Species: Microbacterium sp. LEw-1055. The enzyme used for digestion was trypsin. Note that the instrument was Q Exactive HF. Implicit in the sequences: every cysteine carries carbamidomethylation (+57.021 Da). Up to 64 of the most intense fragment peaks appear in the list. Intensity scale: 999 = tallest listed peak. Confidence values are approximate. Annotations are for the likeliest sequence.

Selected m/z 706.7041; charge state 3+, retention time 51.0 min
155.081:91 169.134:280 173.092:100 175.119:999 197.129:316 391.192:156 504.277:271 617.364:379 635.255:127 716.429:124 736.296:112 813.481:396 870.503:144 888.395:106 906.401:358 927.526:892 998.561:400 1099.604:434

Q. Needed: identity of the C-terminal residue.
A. R (arginine).

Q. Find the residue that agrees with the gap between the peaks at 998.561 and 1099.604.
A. Between the peaks lies a gap of 101.043, matching threonine (T), for which the residue mass is 101.048.

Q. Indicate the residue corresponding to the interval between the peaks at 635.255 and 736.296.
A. A difference of 101.041 is observed; it matches threonine (T), residue mass 101.048.

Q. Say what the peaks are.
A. 175.119 y1, 391.192 y3, 504.277 y4, 617.364 y5, 716.429 y6, 813.481 y7, 870.503 y8, 927.526 y9, 998.561 y10, 1099.604 y11, 635.255 b6, 736.296 b7, 906.401 b9, 888.395 b9-H2O, 155.081 int GP, 169.134 int PV-CO, 173.092 int TA, 197.129 int PV

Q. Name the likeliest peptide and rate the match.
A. GSHSEHTVAITAGGPVILTDR
Chance of being right: 0.99

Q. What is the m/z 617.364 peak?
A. The ion at m/z 617.364 is y5, corresponding to the last 5 residues (ILTDR), charge 1+.